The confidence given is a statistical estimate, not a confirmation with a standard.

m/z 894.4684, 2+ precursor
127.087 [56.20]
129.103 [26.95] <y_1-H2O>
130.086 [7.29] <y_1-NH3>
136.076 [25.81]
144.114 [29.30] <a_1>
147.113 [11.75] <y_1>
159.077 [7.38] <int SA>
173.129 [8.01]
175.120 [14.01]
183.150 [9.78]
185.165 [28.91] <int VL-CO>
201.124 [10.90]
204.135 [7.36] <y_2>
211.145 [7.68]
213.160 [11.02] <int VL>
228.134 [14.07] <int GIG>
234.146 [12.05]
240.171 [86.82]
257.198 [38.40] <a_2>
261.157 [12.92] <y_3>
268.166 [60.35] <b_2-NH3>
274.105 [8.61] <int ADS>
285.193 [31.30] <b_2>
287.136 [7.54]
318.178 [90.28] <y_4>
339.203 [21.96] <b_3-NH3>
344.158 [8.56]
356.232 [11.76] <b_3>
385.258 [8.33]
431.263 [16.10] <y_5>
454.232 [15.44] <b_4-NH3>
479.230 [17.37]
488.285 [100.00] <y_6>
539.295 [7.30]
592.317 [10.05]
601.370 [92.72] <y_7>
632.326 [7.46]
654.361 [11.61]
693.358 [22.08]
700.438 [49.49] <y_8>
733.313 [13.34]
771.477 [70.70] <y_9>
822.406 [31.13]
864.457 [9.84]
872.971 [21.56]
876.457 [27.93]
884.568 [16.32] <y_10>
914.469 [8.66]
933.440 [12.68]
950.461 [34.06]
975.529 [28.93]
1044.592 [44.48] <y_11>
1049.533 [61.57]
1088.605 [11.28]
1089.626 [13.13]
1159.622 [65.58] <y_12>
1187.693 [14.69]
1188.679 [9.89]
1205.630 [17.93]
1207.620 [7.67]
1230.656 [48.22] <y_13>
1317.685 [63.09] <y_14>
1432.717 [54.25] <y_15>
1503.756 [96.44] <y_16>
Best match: K[Carbamyl]LADSADC[Carbamidomethyl]LAVLGIGGGK
Match confidence: more likely than not, 70%
Other contenders: [Carbamyl]-KLADSADC[Carbamidomethyl]LAVLGIGGGK [less likely, 20%]
Positional isomers that this scan does not fully resolve.
Observed mass: 1786.922 Da

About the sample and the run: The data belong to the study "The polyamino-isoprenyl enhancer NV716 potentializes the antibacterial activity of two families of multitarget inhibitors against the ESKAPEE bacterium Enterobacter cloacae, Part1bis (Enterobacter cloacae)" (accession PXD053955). The sample comes from Enterobacter cloacae. Recorded for this sample: strain: ATCC 23355; material: cell lysate; extract: streptavidin enrichment of click-labelled proteins. Protein cleavage by trypsin. Recorded on Q Exactive Plus. Fragment m/z values are singly charged equivalents where a charge could be assigned, and as recorded otherwise.